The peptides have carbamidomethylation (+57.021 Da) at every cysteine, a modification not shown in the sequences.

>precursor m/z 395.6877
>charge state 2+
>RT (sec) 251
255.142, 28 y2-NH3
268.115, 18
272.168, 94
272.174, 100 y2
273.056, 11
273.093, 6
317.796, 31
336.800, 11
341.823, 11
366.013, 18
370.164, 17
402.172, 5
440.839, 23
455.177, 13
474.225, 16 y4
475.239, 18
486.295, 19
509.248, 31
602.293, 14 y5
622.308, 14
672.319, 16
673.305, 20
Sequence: TSQSDPR
Probability: 0.99
PTMs: none
Chemical formula: C30H51N11O14
Theoretical neutral mass: 789.3617 Da
Precursor error: -1.1 ppm
Matched intensity: 30%
Bonds covered: 3 of 6
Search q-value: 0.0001
Source protein: Ribosomal RNA small subunit methyltransferase G (rsmG, B8GW32)
Location: 197-203
Species: Caulobacter vibrioides
Neutral mass: 789.361 Da

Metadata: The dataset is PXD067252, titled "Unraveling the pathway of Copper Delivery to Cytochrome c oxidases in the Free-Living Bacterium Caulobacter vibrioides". Species: Caulobacter vibrioides NA1000. Recorded for this sample: strain: NA1000; material: whole cells. Proteins were subjected to digestion with trypsin. Measurements were performed with timsTOF Pro as the instrument.